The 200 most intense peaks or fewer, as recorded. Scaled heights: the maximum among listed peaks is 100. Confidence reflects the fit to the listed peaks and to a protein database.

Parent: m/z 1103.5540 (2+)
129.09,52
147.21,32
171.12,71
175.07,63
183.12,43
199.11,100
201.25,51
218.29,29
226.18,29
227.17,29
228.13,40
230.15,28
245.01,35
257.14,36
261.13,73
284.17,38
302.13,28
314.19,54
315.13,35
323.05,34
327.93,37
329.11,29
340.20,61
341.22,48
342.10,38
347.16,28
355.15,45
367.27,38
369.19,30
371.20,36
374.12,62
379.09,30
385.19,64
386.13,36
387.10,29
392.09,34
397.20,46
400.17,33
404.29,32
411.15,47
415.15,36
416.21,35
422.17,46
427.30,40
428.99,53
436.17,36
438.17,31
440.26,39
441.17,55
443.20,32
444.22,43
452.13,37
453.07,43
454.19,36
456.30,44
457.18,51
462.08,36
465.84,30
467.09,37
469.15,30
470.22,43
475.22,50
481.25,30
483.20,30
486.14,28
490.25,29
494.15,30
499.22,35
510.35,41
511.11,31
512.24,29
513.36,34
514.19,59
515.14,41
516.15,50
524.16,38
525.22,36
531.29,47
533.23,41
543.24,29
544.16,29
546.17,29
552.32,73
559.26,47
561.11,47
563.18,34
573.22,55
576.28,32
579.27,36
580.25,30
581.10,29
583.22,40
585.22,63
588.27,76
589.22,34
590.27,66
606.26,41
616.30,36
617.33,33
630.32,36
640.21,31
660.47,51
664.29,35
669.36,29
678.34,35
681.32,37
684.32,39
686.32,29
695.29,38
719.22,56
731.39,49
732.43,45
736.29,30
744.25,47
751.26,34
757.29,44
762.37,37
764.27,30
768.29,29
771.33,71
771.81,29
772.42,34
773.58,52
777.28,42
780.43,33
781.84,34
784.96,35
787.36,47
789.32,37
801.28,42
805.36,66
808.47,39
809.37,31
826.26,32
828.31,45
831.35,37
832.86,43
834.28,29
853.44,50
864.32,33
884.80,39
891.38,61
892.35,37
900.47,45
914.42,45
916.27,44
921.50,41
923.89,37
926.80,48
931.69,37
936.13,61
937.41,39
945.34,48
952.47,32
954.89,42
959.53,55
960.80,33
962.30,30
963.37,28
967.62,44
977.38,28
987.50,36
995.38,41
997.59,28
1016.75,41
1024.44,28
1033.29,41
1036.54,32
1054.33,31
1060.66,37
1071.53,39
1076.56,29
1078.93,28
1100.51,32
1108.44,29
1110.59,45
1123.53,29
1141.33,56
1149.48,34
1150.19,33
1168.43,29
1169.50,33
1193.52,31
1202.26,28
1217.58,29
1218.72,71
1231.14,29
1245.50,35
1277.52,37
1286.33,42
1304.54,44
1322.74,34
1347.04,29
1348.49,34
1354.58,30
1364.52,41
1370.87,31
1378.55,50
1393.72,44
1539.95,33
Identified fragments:
  147.21 y1 +K
  261.13 y3 +GG
  374.12 y4 +I
  475.22 y5 +T
  590.27 y6 +D
  808.47 y8 +AF
  921.50 y9 +L
  1036.54 y10 +D
  1378.55 y14
  199.11 b2 +VV
  427.30 b4 +LD
  828.31 b7 +WTN
  1071.53 b10 +GEG
  997.59 b9-NH3
  171.12 a2
  284.17 a3
  686.32 a6
Candidate peptides:
- VVLDWTNGEGVDLAFDTIGGK	99%
Formula: C99H152N24O33
Bond coverage: 12 of 20
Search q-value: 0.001
Observed mass: 2205.093 Da
Order not fixed by the main ion series: L3-D4, W5-N7, G8-G10, A14-F15

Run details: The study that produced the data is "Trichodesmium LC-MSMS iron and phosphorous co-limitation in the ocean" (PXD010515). This sample is of Trichodesmium erythraeum IMS101 origin. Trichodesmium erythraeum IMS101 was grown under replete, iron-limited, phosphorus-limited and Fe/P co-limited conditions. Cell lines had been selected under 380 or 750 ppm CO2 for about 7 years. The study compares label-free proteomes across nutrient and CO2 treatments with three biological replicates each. The protease used was trypsin. Source instrument: Orbitrap Fusion. MS2 resolution: low (0.5 m/z tolerance).